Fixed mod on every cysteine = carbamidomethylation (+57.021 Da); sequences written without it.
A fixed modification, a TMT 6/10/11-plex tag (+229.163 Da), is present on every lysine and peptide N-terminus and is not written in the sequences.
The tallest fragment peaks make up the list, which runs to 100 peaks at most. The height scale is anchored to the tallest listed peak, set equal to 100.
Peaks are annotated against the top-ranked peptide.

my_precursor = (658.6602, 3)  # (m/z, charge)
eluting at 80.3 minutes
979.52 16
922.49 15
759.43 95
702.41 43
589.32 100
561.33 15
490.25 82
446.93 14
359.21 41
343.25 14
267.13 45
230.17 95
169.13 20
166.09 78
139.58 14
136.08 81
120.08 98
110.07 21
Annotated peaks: 589.32 b3 | 120.08 F immonium | 230.17 intact tag | 759.43 b5 | 490.25 b2 | 136.08 Y immonium | 166.09 y1 | 267.13 y2 | 702.41 b4 | 359.21 b1 | 979.52 b7 | 922.49 b6 | 561.33 a3
Proposed peptides:
1. EMVIGYGTTENSPVTF	0.99
Molecular formula: C85[13C]4H137N18[15N]O29S
Calculated mass: 1972.9655 Da
Precursor error: -3.4 ppm
Share of listed intensity explained: 91%
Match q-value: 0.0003
From protein: Medium-chain acyl-CoA ligase ACSF2, mitochondrial (acsf2, Q0P4F7)
Location: 394-409
Precursor neutral mass: 1972.959 Da
Cleavage: one end was not made by the enzyme

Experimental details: Sample: Danio rerio. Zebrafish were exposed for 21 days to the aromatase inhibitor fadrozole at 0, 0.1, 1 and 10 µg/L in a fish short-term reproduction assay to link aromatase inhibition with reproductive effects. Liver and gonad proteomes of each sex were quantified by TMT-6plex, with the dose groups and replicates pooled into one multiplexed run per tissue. Sample details: material: liver; time: 21 days exposure. Cleavage enzyme: trypsin. Acquisition instrument: Q Exactive.